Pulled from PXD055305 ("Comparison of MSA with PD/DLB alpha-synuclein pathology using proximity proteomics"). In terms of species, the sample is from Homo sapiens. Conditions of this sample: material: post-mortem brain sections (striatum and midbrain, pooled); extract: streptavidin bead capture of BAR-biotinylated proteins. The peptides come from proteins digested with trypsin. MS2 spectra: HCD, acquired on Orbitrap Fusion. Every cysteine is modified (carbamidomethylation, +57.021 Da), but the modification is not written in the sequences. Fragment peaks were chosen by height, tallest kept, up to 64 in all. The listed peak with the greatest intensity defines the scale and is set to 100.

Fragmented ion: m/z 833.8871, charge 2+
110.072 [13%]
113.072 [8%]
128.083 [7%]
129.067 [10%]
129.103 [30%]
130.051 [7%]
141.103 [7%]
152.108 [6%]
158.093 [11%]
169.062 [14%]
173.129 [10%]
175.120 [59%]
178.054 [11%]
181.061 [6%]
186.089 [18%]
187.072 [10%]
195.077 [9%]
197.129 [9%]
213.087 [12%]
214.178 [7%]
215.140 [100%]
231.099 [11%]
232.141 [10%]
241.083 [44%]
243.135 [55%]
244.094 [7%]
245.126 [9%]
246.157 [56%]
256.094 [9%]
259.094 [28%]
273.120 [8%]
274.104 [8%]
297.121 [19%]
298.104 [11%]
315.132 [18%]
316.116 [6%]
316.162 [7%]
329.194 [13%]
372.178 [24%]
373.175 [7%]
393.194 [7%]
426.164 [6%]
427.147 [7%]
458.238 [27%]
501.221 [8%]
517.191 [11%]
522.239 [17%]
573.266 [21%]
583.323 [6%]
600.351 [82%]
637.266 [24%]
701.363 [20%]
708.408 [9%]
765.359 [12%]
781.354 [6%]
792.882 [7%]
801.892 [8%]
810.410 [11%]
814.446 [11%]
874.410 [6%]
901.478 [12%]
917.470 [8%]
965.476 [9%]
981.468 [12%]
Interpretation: LEEEGQSLKDEM[Dioxidation]AR
Conf.: 80%
Also possible: none of these [20%]
Observed mass: 1665.760 Da
Interpreted peaks:
- y1-17, 158.093
- y1, 175.120
- a2, 215.140
- b2, 243.135
- y2, 246.157
- int(GQS), 273.120
- int(EGQ-18), 297.121
- int(EEG-18), 298.104
- int(EGQ), 315.132
- int(EEG), 316.116
- b3, 372.178
- int(KDE), 373.175
- b4, 501.221
- y6, 781.354
- y8, 981.468